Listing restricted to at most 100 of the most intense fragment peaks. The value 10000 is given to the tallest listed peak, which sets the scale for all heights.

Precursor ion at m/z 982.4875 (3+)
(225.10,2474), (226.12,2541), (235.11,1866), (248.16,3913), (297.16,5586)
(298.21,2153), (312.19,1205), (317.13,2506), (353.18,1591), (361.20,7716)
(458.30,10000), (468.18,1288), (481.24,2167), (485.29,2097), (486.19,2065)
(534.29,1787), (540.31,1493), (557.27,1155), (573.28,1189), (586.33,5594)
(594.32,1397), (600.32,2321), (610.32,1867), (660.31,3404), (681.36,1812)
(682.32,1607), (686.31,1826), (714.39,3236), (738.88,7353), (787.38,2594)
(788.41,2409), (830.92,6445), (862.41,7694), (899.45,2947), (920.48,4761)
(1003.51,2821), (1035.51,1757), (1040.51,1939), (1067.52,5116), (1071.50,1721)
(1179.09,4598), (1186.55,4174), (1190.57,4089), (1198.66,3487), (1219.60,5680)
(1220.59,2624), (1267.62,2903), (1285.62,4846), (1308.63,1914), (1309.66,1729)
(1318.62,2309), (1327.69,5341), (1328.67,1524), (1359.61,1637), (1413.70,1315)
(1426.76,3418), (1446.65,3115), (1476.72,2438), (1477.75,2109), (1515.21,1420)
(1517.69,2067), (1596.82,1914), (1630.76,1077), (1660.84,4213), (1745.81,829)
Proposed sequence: MGQLGLGNQTDAVPSPAQIM[Oxidation]YNGQPITK
Estimated probability: 90%
Modifications: oxidation on M20
Precursor mass error: -0.5 ppm
Matched intensity: 35%
Source protein: Protein RCC2 (Rcc2, Q8BK67)
Position in protein: 229-256
Neutral mass: 2944.441 Da
Residues whose order the peaks leave open: M1-Q3, L4-L6, G7-A12, P14-S15, P16-I19, Y21-Q24, P25-I26, T27-K28
Fragment annotation: 458.30 [y(4)]; 738.88 [y(13)²⁺]; 830.92 [y(15)²⁺]; 297.16 [int. PAQ]; 1067.52 [y(9)]; 1285.62 [b(13)]; 920.48 [y(8)]; 1660.84 [y(15)]; 1186.55 [b(12)]; 248.16 [y(2)]; 1267.62 [b(13)-H2O]; 317.13 [b(3)]; 600.32 [b(6)]; 481.24 [int. PSPAQ]; 353.18 [int. PSPA]; 557.27 [int. PAQIM[Oxidation]]

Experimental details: The sample was taken from Mus musculus. Nuclear extracts from 50 million cells, sonication and Benzonase digestion, overnight GFP-trap magnetic agarose immunoprecipitation, five washes. Sample conditions: material: nuclear extract; extract: GFP-trap immunoprecipitate. Cleavage enzyme: trypsin. How were the spectra acquired? On Q Exactive HF-X, using HCD.